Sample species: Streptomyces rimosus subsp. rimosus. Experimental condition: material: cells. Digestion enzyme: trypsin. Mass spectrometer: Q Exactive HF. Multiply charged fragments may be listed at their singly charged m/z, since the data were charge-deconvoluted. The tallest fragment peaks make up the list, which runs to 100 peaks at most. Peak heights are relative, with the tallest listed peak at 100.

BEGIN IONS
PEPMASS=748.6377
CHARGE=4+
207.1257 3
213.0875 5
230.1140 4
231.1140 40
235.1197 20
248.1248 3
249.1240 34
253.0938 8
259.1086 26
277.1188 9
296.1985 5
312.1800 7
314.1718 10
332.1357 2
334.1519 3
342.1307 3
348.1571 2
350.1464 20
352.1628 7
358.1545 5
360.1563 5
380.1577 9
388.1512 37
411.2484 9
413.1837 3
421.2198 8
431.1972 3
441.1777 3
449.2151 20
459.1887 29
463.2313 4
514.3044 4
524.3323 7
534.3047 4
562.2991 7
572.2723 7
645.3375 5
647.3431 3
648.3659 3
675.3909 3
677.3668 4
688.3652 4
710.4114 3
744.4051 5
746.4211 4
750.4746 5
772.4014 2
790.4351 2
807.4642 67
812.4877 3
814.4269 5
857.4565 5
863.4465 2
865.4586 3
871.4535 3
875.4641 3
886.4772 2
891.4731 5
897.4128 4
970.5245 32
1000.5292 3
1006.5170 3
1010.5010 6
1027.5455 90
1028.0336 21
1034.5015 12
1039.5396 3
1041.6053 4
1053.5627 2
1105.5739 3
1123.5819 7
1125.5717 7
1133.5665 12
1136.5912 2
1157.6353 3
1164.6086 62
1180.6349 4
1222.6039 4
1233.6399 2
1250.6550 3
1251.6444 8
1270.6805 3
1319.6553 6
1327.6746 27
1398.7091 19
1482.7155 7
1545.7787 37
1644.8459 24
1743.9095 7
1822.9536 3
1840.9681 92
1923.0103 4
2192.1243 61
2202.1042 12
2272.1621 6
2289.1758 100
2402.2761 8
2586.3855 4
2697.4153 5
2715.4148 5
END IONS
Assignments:
207.1257,PH-CO internal
235.1197,PH internal
249.1240,a2
253.0938,HD internal
259.1086,b2-H2O
277.1188,b2
296.1985,VPV internal
312.1800,y2
314.1718,EAL internal
348.1571,FEA internal
350.1464,PHD internal
352.1628,HDV internal
358.1545,YHG internal
388.1512,b3-H2O
411.2484,y3
449.2151,PHDV internal
459.1887,b4-H2O
463.2313,LPHD internal
514.3044,PVVFA internal
524.3323,y4
572.2723,b5-H2O
645.3375,PHDVPV internal
647.3431,y16+++
677.3668,PVVFAY internal
710.4114,y5
790.4351,y6-NH3
807.4642,y6
970.5245,y7
1027.5455,y8
1028.0336,y17++
1034.5015,b9-H2O
1133.5665,b10-H2O
1164.6086,y9
1327.6746,y10
1398.7091,y11
1545.7787,y12
1644.8459,y13
1743.9095,y14
1840.9681,y15
1923.0103,y16-NH3
2192.1243,y18
2272.1621,y19-NH3
2289.1758,y19
2402.2761,y20
2586.3855,y22
2697.4153,y23-H2O
2715.4148,y23
Best hit: EFEALLPHDVPVVFAYHGYPWLVHR
Estimated confidence: 0.99
PTMs: none | Chemical formula: C146H203N35O34 | Matched intensity: 79% | Cleavages seen: 21 of 24 | Protein's organism: Streptomyces rimosus | Measured neutral mass: 2990.522 Da | Residues the ladder does not order: E1-F2, A4-L5, H24-R25